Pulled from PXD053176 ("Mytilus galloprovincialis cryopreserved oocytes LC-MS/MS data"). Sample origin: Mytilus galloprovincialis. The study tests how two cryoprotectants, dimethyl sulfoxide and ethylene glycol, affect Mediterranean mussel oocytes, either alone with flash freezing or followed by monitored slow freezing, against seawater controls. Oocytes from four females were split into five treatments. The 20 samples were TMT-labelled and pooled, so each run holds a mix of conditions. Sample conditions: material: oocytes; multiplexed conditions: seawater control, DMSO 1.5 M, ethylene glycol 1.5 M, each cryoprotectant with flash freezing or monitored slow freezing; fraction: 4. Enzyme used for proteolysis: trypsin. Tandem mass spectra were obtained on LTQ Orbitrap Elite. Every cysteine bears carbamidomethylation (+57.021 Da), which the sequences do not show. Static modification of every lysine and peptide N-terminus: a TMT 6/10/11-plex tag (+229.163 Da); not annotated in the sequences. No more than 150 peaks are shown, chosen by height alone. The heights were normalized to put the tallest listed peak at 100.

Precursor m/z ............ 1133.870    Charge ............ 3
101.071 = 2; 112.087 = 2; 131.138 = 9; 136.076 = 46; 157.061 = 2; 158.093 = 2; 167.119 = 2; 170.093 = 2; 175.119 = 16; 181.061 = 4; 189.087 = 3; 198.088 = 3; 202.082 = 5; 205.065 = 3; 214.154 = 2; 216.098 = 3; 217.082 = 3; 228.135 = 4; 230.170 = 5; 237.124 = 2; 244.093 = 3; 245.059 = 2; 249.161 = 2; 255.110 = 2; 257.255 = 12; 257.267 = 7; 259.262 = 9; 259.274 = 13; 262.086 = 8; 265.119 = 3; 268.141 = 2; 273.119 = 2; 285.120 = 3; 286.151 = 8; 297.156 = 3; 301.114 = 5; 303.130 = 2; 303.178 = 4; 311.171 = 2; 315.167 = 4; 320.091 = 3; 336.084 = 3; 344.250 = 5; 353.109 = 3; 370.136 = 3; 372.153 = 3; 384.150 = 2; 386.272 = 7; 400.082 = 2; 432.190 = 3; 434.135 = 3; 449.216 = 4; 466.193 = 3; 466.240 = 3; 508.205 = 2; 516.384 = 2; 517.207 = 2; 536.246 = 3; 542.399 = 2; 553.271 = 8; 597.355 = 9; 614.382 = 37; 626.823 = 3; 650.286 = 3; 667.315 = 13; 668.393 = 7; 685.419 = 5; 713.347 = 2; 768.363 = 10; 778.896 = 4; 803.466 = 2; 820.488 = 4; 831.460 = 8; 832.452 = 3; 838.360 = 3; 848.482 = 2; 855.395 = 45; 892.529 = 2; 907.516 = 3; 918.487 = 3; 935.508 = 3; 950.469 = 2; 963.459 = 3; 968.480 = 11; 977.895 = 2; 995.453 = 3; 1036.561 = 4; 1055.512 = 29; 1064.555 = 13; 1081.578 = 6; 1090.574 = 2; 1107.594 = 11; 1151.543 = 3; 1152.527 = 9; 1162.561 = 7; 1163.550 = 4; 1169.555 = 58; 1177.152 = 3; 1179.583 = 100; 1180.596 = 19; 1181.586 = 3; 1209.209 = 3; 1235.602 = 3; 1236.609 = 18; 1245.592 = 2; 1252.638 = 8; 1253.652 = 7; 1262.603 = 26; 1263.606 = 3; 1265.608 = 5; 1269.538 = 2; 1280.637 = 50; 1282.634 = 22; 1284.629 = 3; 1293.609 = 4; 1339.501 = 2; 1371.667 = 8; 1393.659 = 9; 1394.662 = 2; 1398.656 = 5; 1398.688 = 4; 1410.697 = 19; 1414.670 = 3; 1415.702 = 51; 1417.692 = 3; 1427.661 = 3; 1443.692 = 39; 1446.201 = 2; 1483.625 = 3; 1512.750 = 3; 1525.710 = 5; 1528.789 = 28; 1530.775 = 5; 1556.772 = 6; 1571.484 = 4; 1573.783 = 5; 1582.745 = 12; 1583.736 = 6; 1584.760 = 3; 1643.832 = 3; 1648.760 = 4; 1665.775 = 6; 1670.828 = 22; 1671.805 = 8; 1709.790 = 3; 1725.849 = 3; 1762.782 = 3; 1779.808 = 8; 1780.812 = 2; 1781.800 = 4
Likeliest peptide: RLDAYSEDTYINM[Oxidation]GDQLNSISTNSYQR
How sure: 99%
Mods: oxidation on M13; Formula: C140[13C]4H224N39[15N]O53S; Calculated mass: 3398.5888 Da; Intensity explained: 75%; Bond coverage: 25 of 26; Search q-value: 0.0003
Ion assignments: y(1) +R at 175.12 | y(2) +Q at 303.18 | y(3) +Y at 466.24 | y(4) +S at 553.27 | y(5) +N at 667.32 | y(6) +T at 768.36 | y(7) +S at 855.40 | y(8) +I at 968.48 | y(9) +S at 1055.51 | y(10) +N at 1169.56 | y(11) +L at 1282.63 | y(12) +Q at 1410.70 | y(13) +D at 1525.71 | y(14) +G at 1582.75 | b(1) +R at 386.27 | b(3) +LD at 614.38 | b(4) +A at 685.42 | b(5) +Y at 848.48 | b(6) +S at 935.51 | b(7) +E at 1064.56 | b(8) +D at 1179.58 | b(9) +T at 1280.64 | b(10) +Y at 1443.69 | b(11) +I at 1556.77 | b(11)^2 at 778.90 | b(12) +N at 1670.83 | b(15)^2 +M[Oxidation]GD at 995.45 | y(1)-NH3 at 158.09 | y(2)-NH3 at 286.15 | y(3)-NH3 at 449.22 | y(4)-NH3 at 536.25 | y(5)-NH3 at 650.29 | y(7)-NH3 at 838.36 | y(8)-H2O at 950.47 | y(10)-H2O at 1151.54 | y(10)-NH3 at 1152.53 | y(11)-NH3 at 1265.61 | y(12)-NH3 at 1393.66 | y(15)-CH4SO at 1665.78 | b(3)-NH3 at 597.36 | b(4)-NH3 at 668.39 | b(5)-NH3 at 831.46 | b(6)-NH3 at 918.49 | b(8)-NH3 at 1162.56 | b(10)-H2O^2 at 713.35 | a(5) at 820.49 | a(6) at 907.52 | a(7) at 1036.56 | a(9) at 1252.64 | a(10) at 1415.70 | a(11) at 1528.79 | int. ST at 189.09 | int. TN-H2O at 198.09 | int. NS at 202.08 | int. M[Oxidation]G at 205.07 | int. TN at 216.10 | int. SE at 217.08 | int. IN at 228.14 | int. TY-CO at 237.12 | int. DQ at 244.09 | int. NM[Oxidation] at 262.09 | int. TY at 265.12 | int. STN-H2O at 285.12 | int. LNS-H2O at 297.16 | int. GDQ at 301.11 | int. STN at 303.13 | int. LNS at 315.17 | int. M[Oxidation]GD at 320.09 | int. INM[Oxidation]G at 432.19 | int. NM[Oxidation]GD at 434.14 | int. TNSY at 466.19 | Q immonium at 101.07 | R-NH3 immonium at 112.09 | Y immonium at 136.08 | intact tag at 230.17 | reporter at 131.14 | b(8) isotope at 1180.60 | y(12)-NH3 isotope at 1394.66 | y(14) isotope at 1583.74